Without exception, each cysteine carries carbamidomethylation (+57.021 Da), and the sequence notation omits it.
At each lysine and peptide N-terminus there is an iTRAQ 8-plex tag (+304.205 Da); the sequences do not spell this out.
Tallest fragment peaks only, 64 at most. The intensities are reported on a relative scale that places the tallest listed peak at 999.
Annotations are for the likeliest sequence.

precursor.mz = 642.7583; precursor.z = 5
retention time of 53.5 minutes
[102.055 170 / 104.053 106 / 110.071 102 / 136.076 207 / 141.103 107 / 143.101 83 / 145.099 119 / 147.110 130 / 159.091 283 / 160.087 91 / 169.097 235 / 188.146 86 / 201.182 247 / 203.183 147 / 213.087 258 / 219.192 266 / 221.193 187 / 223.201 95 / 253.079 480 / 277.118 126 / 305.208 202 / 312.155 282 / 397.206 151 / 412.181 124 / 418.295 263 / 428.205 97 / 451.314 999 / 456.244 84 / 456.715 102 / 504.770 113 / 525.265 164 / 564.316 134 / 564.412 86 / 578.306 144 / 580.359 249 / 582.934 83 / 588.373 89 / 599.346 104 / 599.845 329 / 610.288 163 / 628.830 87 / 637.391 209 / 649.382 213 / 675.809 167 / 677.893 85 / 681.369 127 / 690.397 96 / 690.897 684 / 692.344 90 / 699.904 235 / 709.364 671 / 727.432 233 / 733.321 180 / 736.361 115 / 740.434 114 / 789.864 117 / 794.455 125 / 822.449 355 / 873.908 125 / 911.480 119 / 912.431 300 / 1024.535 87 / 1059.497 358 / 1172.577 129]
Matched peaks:
451.314	y1
580.359	y2
727.432	y3
599.845	b6²⁺
649.382	b7²⁺
699.904	b8²⁺
690.897	b8-H2O²⁺
740.434	b9-H2O²⁺
312.155	int VPD
102.055	imm E
Leading candidate: KSSESAVTVPDVPSFETLFEK
Probability: 0.90
Modified residues: only the fixed ones | Error: -2.6 ppm | Intensity explained: 28% | Observed mass: 3208.755 Da | Order taken from the database: K1-A6, V9-L18

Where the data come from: organism=Penaeus vannamei. Proteolysis: trypsin. Instrument = Q Exactive HF.